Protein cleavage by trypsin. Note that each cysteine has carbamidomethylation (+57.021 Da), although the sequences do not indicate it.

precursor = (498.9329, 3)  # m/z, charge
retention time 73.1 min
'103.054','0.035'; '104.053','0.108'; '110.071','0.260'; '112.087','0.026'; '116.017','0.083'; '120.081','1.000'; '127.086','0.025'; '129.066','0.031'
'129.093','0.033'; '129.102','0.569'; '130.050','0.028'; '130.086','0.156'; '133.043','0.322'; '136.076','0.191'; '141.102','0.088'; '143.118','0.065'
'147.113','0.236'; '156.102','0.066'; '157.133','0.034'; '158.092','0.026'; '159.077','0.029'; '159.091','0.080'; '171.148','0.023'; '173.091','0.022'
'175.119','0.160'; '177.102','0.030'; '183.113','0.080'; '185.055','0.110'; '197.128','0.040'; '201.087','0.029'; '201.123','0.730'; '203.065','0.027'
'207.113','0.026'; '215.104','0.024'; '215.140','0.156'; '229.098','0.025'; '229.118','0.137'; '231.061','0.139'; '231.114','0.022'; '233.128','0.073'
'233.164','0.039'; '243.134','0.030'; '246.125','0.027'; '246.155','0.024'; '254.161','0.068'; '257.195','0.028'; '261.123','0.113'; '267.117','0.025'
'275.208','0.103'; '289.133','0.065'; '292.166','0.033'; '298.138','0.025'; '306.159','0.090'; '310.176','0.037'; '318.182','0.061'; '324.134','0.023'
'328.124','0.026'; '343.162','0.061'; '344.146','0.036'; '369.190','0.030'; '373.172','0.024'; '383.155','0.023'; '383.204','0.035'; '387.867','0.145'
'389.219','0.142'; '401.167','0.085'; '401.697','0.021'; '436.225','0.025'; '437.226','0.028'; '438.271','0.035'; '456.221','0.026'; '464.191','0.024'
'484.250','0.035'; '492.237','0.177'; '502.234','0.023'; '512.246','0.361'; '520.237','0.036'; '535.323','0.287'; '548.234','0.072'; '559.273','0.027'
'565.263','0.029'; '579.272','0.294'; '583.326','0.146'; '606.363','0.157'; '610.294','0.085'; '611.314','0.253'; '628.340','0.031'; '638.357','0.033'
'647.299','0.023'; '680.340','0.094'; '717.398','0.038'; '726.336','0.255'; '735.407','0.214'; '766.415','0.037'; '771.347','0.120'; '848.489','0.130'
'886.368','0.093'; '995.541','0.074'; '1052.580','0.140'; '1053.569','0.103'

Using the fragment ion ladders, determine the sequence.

Precursor (3+) at m/z 498.9329: neutral mass 1493.777 Da.

The y ions, taken from the C-terminus, build up from water plus a proton (19.018):
y1 147.113: +128.095 = K
y2 275.208: +128.095 = K
y3 438.271: +163.063 = Y
y4 535.323: +97.052 = P
y5 606.363: +71.040 = A
y6 735.407: +129.044 = E
y7 848.489: +113.082 = L/I
y8 995.541: +147.052 = F
y9 1052.580: +57.039 = G
Intact peptide (MH+) less the final y ion: 442.20 = an unresolved gap

b series | from N-terminus | start H+ (1.007):
b2 215.104: +214.097 = a gap, perhaps D + V
b(n) 647.299: +432.195 = an unresolved gap

Given the precursor mass, the b ion at 215.104 and the y ion at 1052.580 break bonds that are 228.11 apart: a gap, perhaps D + L/I, or E + V, or M + P

Partial sequence: <gap 214.097><gap 228.11>GFLEAPYKK. Mass does not tell L from I, so L stands for either.

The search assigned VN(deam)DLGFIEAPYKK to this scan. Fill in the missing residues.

214.097 = VN(deam) (calculated 214.095)
228.11 = DL (calculated 228.111)
Whole peptide: calculated 1493.777 Da, measured 1493.777.

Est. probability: 98%
Annotated peaks:
ion	m/z
y1	147.113
y2	275.208
y3	438.271
y4	535.323
y5	606.363
y6	735.407
y7	848.489
y8	995.541
y9	1052.580
y10++	583.326
b2	215.104
b6	647.299
y1-H2O	129.102
y1-NH3	130.086
y2-H2O	257.195
y6-H2O	717.398
internal EAP	298.138
internal LGF	318.182
internal N(deam)DL	344.146
internal PYK	389.219
internal N(deam)DLG	401.167
imm(F)	120.081
imm(Y)	136.076